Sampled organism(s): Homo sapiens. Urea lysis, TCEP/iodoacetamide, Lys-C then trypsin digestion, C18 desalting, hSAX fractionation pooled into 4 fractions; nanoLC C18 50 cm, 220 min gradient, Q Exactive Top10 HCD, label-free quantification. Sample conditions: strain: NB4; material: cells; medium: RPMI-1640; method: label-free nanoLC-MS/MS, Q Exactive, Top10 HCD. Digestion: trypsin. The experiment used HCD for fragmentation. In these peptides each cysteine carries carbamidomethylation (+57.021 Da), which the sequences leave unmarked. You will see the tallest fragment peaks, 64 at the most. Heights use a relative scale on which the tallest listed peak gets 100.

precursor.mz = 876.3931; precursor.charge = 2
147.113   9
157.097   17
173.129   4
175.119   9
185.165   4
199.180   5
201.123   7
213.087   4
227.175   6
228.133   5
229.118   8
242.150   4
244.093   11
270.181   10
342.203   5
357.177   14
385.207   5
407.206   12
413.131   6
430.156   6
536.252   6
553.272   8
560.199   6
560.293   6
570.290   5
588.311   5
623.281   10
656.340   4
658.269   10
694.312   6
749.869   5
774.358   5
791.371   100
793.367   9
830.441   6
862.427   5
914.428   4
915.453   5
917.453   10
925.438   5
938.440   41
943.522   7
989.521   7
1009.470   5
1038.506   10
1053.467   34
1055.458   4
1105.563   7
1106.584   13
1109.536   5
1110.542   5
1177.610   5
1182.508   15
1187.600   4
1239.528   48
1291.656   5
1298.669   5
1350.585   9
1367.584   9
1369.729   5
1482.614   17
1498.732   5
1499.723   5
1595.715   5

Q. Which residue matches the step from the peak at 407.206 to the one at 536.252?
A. The match is glutamate (E): gap 129.046, residue mass 129.043.

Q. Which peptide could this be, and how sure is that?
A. (carb)-ILDQGEDFPASEMTR - fairly confident, 90%

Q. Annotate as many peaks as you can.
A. 157.097 is b1 | 175.119 is y1 | 201.123 is int. LD-28 | 229.118 is int. LD | 244.093 is int. DQ | 270.181 is b2 | 357.177 is int. LDQ | 385.207 is b3 | 407.206 is y3 | 430.156 is int. DQGE | 536.252 is y4 | 570.290 is b5 | 623.281 is y5 | 694.312 is y6 | 791.371 is y7 | 938.440 is y8 | 1053.467 is y9 | 1182.508 is y10 | 1239.528 is y11 | 1367.584 is y12 | 1482.614 is y13

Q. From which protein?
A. Endoplasmic reticulum resident protein 29 (ERP29, P30040), residues 209 to 223.